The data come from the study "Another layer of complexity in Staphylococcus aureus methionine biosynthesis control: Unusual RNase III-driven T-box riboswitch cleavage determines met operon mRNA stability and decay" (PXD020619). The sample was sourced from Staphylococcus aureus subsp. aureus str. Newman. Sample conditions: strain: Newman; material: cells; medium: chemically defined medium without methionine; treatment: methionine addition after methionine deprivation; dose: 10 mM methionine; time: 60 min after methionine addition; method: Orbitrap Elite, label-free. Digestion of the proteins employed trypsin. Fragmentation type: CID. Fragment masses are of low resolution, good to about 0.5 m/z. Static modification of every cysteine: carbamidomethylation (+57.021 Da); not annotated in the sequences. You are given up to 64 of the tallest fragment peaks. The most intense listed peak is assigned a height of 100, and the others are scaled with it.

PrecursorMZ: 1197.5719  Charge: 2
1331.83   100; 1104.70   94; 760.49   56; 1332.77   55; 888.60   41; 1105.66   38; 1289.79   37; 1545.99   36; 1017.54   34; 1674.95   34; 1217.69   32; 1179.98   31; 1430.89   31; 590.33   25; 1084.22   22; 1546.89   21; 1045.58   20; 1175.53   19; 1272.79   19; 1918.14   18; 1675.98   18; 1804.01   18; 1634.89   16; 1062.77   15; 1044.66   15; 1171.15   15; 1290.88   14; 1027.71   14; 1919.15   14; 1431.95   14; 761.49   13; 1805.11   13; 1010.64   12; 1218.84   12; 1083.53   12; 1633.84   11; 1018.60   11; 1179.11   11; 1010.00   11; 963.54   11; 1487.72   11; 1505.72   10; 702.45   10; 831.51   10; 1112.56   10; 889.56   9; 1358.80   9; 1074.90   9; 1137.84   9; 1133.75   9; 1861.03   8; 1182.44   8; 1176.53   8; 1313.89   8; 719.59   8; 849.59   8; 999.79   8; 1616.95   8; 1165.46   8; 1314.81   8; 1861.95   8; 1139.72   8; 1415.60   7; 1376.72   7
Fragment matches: {"590.33": "y5", "702.45": "b6-NH3", "719.59": "b6", "760.49": "y7", "761.49": "y7 isotope", "831.51": "b7-NH3", "888.60": "y8", "889.56": "y8 isotope", "963.54": "b8", "1017.54": "y9", "1018.60": "y9 isotope", "1044.66": "b9-H2O", "1045.58": "b9-NH3", "1062.77": "b9", "1104.70": "y10", "1105.66": "y10 isotope", "1217.69": "y11", "1218.84": "y11 isotope", "1272.79": "b11-NH3", "1289.79": "b11", "1290.88": "b11 isotope", "1313.89": "y12-H2O", "1331.83": "y12", "1332.77": "y12 isotope", "1358.80": "b12-H2O", "1376.72": "b12", "1430.89": "y13", "1431.95": "y13 isotope", "1487.72": "b13-H2O", "1505.72": "b13", "1545.99": "y14", "1546.89": "y14 isotope", "1616.95": "b14-NH3", "1633.84": "b14", "1674.95": "y15", "1675.98": "y15 isotope", "1804.01": "b16", "1805.11": "b16 isotope", "1861.03": "y16", "1861.95": "y16 isotope", "1918.14": "y17 or b17"}
Likeliest peptide: NLFTGWEDVNLSEQGINEATR isolated at M+1
Confidence in the match: 90%
Modified residues: none | Calculated mass: 2392.1295 Da | Share of listed intensity explained: 78% | Order taken from the database: N1-G5, G15-I16, N17-R21